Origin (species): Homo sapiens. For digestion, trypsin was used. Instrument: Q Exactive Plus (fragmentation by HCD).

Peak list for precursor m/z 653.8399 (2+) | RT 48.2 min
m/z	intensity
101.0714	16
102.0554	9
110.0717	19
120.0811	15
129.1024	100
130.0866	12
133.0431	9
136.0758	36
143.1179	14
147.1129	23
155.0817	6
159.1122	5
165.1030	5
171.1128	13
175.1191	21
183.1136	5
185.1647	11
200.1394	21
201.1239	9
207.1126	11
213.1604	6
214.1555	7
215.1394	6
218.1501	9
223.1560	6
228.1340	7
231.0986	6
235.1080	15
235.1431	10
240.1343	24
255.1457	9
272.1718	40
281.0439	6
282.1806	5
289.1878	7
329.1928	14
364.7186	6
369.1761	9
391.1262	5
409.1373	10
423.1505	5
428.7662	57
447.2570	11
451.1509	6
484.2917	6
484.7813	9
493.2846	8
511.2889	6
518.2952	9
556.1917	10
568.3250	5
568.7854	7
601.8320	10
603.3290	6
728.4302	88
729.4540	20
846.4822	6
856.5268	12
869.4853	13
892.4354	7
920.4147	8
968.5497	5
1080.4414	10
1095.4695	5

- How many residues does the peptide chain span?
  It has 13 residues.

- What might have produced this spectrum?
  {"GLC[Trioxidation]EKPLASAAAK": 0.90}

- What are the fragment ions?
  Imm-E: 102.06
y1-H2O: 129.10
y1-NH3: 130.09
a2: 143.12
y1: 147.11
b2: 171.11
y2-H2O: 200.14
y2-NH3: 201.12
y2: 218.15
internal PLA: 282.18
y3: 289.19
y8²⁺: 364.72
internal C[Trioxidation]EK-H2O: 391.13
internal C[Trioxidation]EK: 409.14
y9²⁺: 428.77
y5: 447.26
b4: 451.15
y10²⁺: 493.28
internal PLASAA: 511.29
y6: 518.30
y11²⁺: 568.79
y8: 728.43
y9: 856.53
y10-NH3: 968.55

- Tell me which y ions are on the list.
  y1, y2, y3, y5, y6, y8, y9, y10 and y11.

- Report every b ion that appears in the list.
  b2 and b4.

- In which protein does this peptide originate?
  Transportin-3 (TNPO3, Q9Y5L0), residues 509 to 521.

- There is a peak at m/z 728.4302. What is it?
  It is y8 at m/z 728.4302: the last 8 residues (PLASAAAK), charge 1+.